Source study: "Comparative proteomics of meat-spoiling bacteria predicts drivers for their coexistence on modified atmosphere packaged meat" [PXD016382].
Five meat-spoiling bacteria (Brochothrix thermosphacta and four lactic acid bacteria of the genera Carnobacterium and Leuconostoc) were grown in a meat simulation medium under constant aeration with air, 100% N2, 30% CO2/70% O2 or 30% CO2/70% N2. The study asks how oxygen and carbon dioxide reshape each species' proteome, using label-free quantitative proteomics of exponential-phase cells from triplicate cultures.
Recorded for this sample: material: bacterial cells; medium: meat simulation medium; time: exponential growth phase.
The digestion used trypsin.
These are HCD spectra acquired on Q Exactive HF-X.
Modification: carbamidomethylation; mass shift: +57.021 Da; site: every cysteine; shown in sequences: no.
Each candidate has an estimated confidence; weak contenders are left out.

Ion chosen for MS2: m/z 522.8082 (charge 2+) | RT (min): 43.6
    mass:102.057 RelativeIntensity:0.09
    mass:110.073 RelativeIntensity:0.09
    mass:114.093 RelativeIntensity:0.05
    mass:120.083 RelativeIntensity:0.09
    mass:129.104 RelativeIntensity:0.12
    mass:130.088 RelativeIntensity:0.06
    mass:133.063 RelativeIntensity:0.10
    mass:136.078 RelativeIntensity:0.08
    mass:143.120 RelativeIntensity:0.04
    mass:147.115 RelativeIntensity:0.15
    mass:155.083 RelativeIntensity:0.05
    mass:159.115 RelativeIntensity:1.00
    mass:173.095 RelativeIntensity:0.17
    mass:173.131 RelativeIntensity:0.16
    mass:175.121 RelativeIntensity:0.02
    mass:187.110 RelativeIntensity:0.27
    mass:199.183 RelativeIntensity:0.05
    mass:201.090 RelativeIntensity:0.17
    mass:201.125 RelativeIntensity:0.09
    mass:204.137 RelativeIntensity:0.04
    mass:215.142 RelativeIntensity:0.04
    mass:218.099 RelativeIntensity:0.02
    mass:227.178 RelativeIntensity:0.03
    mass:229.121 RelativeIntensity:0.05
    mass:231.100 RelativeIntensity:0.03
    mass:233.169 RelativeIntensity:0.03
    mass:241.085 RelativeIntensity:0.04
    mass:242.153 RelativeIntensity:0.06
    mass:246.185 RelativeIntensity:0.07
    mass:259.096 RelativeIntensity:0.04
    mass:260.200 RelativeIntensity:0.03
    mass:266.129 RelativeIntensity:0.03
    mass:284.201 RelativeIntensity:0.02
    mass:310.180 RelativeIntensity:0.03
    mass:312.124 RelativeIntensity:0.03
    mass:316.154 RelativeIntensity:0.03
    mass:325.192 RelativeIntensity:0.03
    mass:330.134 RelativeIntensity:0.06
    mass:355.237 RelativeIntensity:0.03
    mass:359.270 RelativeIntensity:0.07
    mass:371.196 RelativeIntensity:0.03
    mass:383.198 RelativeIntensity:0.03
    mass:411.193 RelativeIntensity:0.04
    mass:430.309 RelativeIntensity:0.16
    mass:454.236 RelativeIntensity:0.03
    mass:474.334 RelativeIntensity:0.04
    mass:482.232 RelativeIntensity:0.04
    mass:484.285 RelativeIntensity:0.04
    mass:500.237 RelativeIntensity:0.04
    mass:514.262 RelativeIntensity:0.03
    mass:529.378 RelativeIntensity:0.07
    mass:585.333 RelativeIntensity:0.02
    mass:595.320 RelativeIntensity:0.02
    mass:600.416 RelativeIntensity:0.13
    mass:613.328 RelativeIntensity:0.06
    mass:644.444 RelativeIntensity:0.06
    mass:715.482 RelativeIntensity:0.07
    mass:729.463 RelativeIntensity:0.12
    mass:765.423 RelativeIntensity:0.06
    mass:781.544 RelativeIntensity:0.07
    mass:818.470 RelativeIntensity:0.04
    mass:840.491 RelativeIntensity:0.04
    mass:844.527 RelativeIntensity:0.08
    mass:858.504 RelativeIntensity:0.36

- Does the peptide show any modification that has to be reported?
  The answer is no.

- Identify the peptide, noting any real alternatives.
  AEEAGITLIK (confidence 99%)

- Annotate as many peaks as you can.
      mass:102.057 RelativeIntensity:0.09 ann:imm E
    mass:110.073 RelativeIntensity:0.09 ann:?
    mass:114.093 RelativeIntensity:0.05 ann:?
    mass:120.083 RelativeIntensity:0.09 ann:?
    mass:129.104 RelativeIntensity:0.12 ann:y1-18
    mass:130.088 RelativeIntensity:0.06 ann:y1-17
    mass:133.063 RelativeIntensity:0.10 ann:?
    mass:136.078 RelativeIntensity:0.08 ann:?
    mass:143.120 RelativeIntensity:0.04 ann:?
    mass:147.115 RelativeIntensity:0.15 ann:y1
    mass:155.083 RelativeIntensity:0.05 ann:?
    mass:159.115 RelativeIntensity:1.00 ann:?
    mass:173.095 RelativeIntensity:0.17 ann:a2
    mass:173.131 RelativeIntensity:0.16 ann:?
    mass:175.121 RelativeIntensity:0.02 ann:?
    mass:187.110 RelativeIntensity:0.27 ann:?
    mass:199.183 RelativeIntensity:0.05 ann:?
    mass:201.090 RelativeIntensity:0.17 ann:b2
    mass:201.125 RelativeIntensity:0.09 ann:?
    mass:204.137 RelativeIntensity:0.04 ann:?
    mass:215.142 RelativeIntensity:0.04 ann:?
    mass:218.099 RelativeIntensity:0.02 ann:?
    mass:227.178 RelativeIntensity:0.03 ann:?
    mass:229.121 RelativeIntensity:0.05 ann:?
    mass:231.100 RelativeIntensity:0.03 ann:?
    mass:233.169 RelativeIntensity:0.03 ann:?
    mass:241.085 RelativeIntensity:0.04 ann:?
    mass:242.153 RelativeIntensity:0.06 ann:?
    mass:246.185 RelativeIntensity:0.07 ann:?
    mass:259.096 RelativeIntensity:0.04 ann:?
    mass:260.200 RelativeIntensity:0.03 ann:y2
    mass:266.129 RelativeIntensity:0.03 ann:?
    mass:284.201 RelativeIntensity:0.02 ann:?
    mass:310.180 RelativeIntensity:0.03 ann:?
    mass:312.124 RelativeIntensity:0.03 ann:b3-18
    mass:316.154 RelativeIntensity:0.03 ann:?
    mass:325.192 RelativeIntensity:0.03 ann:?
    mass:330.134 RelativeIntensity:0.06 ann:b3
    mass:355.237 RelativeIntensity:0.03 ann:?
    mass:359.270 RelativeIntensity:0.07 ann:?
    mass:371.196 RelativeIntensity:0.03 ann:?
    mass:383.198 RelativeIntensity:0.03 ann:?
    mass:411.193 RelativeIntensity:0.04 ann:?
    mass:430.309 RelativeIntensity:0.16 ann:?
    mass:454.236 RelativeIntensity:0.03 ann:?
    mass:474.334 RelativeIntensity:0.04 ann:y4
    mass:482.232 RelativeIntensity:0.04 ann:?
    mass:484.285 RelativeIntensity:0.04 ann:?
    mass:500.237 RelativeIntensity:0.04 ann:?
    mass:514.262 RelativeIntensity:0.03 ann:?
    mass:529.378 RelativeIntensity:0.07 ann:?
    mass:585.333 RelativeIntensity:0.02 ann:?
    mass:595.320 RelativeIntensity:0.02 ann:?
    mass:600.416 RelativeIntensity:0.13 ann:?
    mass:613.328 RelativeIntensity:0.06 ann:?
    mass:644.444 RelativeIntensity:0.06 ann:y6
    mass:715.482 RelativeIntensity:0.07 ann:y7
    mass:729.463 RelativeIntensity:0.12 ann:?
    mass:765.423 RelativeIntensity:0.06 ann:?
    mass:781.544 RelativeIntensity:0.07 ann:?
    mass:818.470 RelativeIntensity:0.04 ann:?
    mass:840.491 RelativeIntensity:0.04 ann:?
    mass:844.527 RelativeIntensity:0.08 ann:y8
    mass:858.504 RelativeIntensity:0.36 ann:?

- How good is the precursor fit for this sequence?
  +14.9 ppm, based on a calculated m/z of 522.8004.

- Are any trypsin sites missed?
  No.